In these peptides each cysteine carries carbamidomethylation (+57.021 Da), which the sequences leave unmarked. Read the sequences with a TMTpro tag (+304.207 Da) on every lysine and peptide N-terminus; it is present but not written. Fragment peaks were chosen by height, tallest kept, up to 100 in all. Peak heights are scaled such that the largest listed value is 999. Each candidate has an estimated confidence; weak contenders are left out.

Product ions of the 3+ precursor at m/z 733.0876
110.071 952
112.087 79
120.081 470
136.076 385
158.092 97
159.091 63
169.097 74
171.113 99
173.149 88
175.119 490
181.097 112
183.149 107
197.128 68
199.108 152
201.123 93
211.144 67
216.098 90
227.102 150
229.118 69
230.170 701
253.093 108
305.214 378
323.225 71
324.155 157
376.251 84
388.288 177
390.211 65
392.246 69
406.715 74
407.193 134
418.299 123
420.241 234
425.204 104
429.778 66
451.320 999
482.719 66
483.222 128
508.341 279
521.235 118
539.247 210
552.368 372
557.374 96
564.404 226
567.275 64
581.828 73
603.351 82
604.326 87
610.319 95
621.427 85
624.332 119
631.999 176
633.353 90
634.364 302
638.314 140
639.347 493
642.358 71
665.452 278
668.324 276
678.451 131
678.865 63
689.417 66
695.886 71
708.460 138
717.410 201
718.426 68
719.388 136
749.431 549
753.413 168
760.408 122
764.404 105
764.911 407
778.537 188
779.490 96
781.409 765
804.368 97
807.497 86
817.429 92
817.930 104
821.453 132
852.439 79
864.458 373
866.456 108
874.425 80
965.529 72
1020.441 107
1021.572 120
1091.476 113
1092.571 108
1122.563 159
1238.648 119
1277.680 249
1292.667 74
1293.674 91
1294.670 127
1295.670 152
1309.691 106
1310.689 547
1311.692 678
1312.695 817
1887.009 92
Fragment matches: 451.32 -> y(1), 639.35 -> b(9)++, 120.08 -> immonium F, 305.21 -> intact tag, 1277.68 -> b(9), 564.40 -> y(2), 678.45 -> y(3), 760.41 -> b(11)++, 817.93 -> b(12)++ 13C, 557.37 -> b(2)-NH3, 817.43 -> b(12)++, 216.10 -> int(SGA), 807.50 -> y(4), 112.09 -> immonium R-NH3, 581.83 -> b(8)++, 695.89 -> b(10)++
Hits:
1) RIPSGAFEDLENLK (confident)
PTMs: only the fixed ones
Formula: C86[13C]14H163N21[15N]4O29
Monoisotopic mass: 2196.2400 Da
Bonds covered: 6 of 13
Source protein: Peroxidasin homolog (PXDN, Q92626)
Position in protein: 100-113
Measured neutral mass: 2196.241 Da
Order taken from the database: R1-E8

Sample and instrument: Source species: Homo sapiens. Proteins were subjected to digestion with trypsin. Tandem mass spectra were obtained on Orbitrap Exploris 480 by means of HCD fragmentation.